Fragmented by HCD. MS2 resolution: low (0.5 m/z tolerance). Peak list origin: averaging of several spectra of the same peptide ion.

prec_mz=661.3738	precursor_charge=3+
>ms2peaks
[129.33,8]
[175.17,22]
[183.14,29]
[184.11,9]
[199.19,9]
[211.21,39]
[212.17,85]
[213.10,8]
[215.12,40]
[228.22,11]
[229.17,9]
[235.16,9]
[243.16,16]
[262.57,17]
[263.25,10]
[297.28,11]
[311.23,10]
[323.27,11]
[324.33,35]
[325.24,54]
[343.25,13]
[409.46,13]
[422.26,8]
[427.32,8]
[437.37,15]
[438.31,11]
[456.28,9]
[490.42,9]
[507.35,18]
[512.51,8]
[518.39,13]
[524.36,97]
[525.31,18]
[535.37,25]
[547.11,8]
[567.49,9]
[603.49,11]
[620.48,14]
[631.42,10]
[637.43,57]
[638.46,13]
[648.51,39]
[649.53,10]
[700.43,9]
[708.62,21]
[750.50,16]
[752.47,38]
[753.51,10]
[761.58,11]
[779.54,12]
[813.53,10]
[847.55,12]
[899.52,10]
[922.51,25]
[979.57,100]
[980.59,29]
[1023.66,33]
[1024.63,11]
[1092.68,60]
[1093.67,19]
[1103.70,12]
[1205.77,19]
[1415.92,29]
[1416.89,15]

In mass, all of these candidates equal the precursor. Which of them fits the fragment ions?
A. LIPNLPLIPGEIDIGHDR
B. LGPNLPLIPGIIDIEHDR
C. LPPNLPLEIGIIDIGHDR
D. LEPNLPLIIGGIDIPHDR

Option: D; peptide: LEPNLPLIIGGIDIPHDR. b and y ions matched in the spectrum: 6 for A, 2 for B, 5 for C and 17 for D.

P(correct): 0.99
Marked peaks: 175.17 (y1), 427.32 (y3), 524.36 (y4), 637.43 (y5), 752.47 (y6), 922.51 (y8), 979.57 (y9), 490.42 (y9^2), 1092.68 (y10), 547.11 (y10^2), 1205.77 (y11), 603.49 (y11^2), 1415.92 (y13), 708.62 (y13^2), 243.16 (b2), 567.49 (b5), 507.35 (y4-NH3), 620.48 (y5-NH3), 215.12 (a2), 525.31 (y4 isotope), 638.46 (y5 isotope), 753.51 (y6 isotope), 980.59 (y9 isotope), 1093.67 (y10 isotope), 1416.89 (y13 isotope)